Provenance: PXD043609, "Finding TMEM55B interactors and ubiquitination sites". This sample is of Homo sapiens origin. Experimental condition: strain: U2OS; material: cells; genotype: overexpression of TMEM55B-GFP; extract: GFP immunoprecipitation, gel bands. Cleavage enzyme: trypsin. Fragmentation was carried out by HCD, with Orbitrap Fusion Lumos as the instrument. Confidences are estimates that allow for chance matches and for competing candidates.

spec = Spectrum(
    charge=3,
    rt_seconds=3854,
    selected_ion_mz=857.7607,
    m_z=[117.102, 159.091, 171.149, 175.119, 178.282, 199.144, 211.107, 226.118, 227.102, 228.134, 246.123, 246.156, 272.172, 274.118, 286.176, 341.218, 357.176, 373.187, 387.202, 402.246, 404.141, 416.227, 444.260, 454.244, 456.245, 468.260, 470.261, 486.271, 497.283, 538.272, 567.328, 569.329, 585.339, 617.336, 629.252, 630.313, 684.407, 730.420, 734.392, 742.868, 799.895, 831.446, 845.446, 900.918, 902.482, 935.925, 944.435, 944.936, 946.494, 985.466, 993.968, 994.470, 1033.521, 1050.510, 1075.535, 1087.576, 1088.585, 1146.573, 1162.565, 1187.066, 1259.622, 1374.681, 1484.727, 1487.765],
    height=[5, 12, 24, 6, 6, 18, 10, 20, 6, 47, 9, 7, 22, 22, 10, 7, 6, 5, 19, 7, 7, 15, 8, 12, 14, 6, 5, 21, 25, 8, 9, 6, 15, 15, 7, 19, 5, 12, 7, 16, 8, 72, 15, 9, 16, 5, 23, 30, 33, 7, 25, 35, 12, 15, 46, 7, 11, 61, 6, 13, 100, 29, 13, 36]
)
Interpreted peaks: immonium W (159.091), a2 (171.149), y1 (175.119), b2 (199.144), internal PQ (226.118), internal PE (227.102), internal SW-28 (246.123), y2 (272.172), internal SW (274.118), b3 (286.176), internal VSW (373.187), internal SWL (387.202), internal SSDN (404.141), y7^2+ (416.227), b4-18 (454.244), internal VSWL (486.271), y4 (538.272), b5-18 (567.328), b5 (585.339), y11^2+ (630.313), b6 (684.407), y6 (734.392), y13^2+ (742.868), y14^2+ (799.895), y7 (831.446), y16^2+ (900.918), y8 (902.482), y17-17^2+ (935.925), y17^2+ (944.435), y17^2+ M+1 (944.936), y18^2+ (993.968), y18^2+ M+1 (994.470), y9 (1033.521), y19^2+ (1050.510), y10 (1162.565), y21^2+ (1187.066), y11 (1259.622), y13 (1484.727)
Peptide: VVSWLVSSDNPQPEMAPPVHEPR (99%)
Modified residues: none
Formula: C114H175N31O35S
Bond coverage: 17 of 22
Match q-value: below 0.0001
Order not fixed by the main ion series: S8-D9, P11-Q12, P18-V19, H20-E21